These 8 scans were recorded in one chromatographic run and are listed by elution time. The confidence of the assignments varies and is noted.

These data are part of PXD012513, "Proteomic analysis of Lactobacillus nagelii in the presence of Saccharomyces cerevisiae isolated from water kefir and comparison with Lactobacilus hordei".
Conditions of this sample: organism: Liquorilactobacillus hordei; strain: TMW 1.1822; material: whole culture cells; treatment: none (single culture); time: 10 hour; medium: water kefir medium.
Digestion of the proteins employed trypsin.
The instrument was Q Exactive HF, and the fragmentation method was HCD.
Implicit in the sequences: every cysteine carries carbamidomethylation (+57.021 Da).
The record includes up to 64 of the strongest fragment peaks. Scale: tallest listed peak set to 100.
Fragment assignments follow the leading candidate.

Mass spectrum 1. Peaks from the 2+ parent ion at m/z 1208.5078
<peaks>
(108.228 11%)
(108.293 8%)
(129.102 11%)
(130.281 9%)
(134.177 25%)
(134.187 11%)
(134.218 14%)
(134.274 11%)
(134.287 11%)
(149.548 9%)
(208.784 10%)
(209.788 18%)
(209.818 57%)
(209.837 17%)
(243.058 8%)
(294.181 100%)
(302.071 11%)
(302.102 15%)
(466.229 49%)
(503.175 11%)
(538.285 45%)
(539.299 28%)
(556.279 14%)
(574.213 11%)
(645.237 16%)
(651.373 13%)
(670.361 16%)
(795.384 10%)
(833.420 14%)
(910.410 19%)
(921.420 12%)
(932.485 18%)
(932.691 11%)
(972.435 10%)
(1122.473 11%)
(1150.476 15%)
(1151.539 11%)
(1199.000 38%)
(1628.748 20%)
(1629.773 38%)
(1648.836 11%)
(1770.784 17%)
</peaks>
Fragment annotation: nothing assigned
Possible sequences: unidentified

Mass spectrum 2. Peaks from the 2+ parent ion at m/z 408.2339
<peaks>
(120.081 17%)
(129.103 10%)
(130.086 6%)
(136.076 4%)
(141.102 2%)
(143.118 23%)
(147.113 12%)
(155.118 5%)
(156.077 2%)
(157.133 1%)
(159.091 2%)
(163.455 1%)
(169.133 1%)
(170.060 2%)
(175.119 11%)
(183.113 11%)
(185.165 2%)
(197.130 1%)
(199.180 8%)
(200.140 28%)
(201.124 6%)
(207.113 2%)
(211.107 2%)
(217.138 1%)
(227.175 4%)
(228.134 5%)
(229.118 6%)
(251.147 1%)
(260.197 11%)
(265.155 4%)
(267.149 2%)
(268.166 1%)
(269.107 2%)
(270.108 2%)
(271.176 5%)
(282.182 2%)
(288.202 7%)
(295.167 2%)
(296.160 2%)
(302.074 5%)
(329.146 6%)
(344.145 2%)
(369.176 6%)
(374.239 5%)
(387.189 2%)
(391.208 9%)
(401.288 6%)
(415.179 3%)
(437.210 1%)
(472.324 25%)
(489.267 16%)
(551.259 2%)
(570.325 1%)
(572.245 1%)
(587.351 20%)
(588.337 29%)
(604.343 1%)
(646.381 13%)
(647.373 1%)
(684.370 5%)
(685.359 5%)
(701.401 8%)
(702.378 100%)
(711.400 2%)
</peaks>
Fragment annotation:
129.103  y1-H2O
130.086  y1-NH3
147.113  y1
200.140  a2
211.107  b2-NH3
228.134  b2
260.197  y2
329.146  internal-VDN
374.239  y3
489.267  y4
570.325  y5-H2O
588.337  y5
Possible sequences:
#1 NLVDNLK: 0.85
Monoisotopic mass: 814.4549 Da
Matched intensity: 27%
Protein match: Bifunctional ligase/repressor BirA (birA, A0A3Q8CJS7)

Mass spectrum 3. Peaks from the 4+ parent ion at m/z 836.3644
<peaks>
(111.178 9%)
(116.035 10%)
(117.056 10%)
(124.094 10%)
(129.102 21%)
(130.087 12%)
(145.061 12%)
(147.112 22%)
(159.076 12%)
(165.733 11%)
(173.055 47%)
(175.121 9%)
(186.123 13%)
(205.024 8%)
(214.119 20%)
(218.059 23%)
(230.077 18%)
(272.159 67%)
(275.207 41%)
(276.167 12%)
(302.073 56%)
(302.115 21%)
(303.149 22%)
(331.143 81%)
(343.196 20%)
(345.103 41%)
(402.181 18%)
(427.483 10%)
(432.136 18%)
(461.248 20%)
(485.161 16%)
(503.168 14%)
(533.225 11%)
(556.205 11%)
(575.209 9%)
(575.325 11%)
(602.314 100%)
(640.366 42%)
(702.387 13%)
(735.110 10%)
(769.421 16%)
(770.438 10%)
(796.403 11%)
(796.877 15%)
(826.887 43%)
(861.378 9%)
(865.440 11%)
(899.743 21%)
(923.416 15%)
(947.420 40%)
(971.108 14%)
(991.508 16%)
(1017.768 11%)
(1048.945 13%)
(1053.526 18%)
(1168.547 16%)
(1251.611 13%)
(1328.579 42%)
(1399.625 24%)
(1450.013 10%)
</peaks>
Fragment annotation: nothing assigned
Possible sequences: not identified

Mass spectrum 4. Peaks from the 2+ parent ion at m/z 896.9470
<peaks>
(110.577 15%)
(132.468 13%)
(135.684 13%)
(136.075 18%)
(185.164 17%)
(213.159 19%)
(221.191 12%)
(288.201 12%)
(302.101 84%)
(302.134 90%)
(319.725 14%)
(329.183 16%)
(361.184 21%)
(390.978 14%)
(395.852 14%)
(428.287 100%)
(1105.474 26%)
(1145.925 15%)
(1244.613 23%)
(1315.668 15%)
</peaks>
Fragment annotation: nothing assigned
Possible sequences: none found

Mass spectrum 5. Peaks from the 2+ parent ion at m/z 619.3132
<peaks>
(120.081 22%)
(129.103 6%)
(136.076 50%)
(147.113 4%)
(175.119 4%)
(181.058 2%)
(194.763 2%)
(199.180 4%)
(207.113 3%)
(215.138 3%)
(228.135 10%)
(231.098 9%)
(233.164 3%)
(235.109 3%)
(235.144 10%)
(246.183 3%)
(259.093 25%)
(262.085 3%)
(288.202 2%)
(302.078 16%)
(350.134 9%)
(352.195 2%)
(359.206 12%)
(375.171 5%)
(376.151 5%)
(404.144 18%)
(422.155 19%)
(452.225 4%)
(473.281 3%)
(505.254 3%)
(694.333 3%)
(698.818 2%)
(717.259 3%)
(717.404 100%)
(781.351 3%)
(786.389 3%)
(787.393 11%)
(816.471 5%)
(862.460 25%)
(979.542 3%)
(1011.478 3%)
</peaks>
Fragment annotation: nothing assigned
Possible sequences: no confident match

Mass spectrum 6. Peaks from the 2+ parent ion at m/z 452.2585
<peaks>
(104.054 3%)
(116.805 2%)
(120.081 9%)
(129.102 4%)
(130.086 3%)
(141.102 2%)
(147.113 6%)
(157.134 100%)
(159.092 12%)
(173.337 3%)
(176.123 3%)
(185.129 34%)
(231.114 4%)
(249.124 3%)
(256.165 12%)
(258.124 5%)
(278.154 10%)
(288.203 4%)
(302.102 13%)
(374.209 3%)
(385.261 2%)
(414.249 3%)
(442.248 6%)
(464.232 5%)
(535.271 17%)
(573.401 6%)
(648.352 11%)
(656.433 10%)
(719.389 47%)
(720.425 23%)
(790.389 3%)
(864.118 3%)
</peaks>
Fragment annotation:
104.054  immonium M
129.102  y1-H2O
130.086  y1-NH3
147.113  y1
157.134  a2
159.092  immonium W
185.129  b2
256.165  b3
258.124  internal-AW
278.154  y2
442.248  internal-ALAW
464.232  y3
535.271  y4
648.352  y5
719.389  y6
Possible sequences:
#1 AIALAWMK: 0.99
Monoisotopic mass: 902.5048 Da
Matched intensity: 74%

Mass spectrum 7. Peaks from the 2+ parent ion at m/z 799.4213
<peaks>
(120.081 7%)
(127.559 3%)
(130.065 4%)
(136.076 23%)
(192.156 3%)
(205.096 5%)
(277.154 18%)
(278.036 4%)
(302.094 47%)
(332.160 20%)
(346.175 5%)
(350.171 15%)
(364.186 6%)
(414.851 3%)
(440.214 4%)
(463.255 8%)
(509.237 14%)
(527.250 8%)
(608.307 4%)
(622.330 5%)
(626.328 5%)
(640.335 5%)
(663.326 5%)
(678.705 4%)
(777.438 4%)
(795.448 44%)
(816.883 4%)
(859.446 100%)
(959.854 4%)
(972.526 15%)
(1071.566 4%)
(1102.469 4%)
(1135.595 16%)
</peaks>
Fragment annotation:
136.076  immonium Y
277.154  internal-YL
332.160  b3-H2O
346.175  internal-SYL-H2O
350.171  b3
364.186  internal-SYL
463.255  b4
527.250  internal-SYLY
608.307  b5-H2O
663.326  y6
795.448  y8-CH4SO
859.446  y8
972.526  y9
1135.595  y10
Possible sequences:
#1 VSYLYIPVGNLGM[Oxidation]R: 0.90
Monoisotopic mass: 1596.8334 Da
Matched intensity: 68%
Protein match: Biotin carboxylase (BSQ49_03630, A0A3Q8CYB0)

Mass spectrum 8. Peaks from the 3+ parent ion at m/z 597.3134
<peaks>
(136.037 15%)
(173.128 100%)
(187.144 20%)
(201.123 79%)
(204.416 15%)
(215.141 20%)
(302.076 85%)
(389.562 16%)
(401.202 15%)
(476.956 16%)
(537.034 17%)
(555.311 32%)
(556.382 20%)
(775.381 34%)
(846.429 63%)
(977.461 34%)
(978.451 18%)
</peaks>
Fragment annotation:
173.128  a2
187.144  internal-LT-CO
201.123  b2
215.141  internal-LT
401.202  internal-TLAD
775.381  y7
846.429  y8
977.461  y9
Possible sequences:
#1 SLLTLADVMATGYHAAR: 0.90
Monoisotopic mass: 1788.9193 Da
Matched intensity: 61%
Protein match: Zn-dependent alcohol dehydrogenase (BSQ49_09900, A0A3S6QQT6)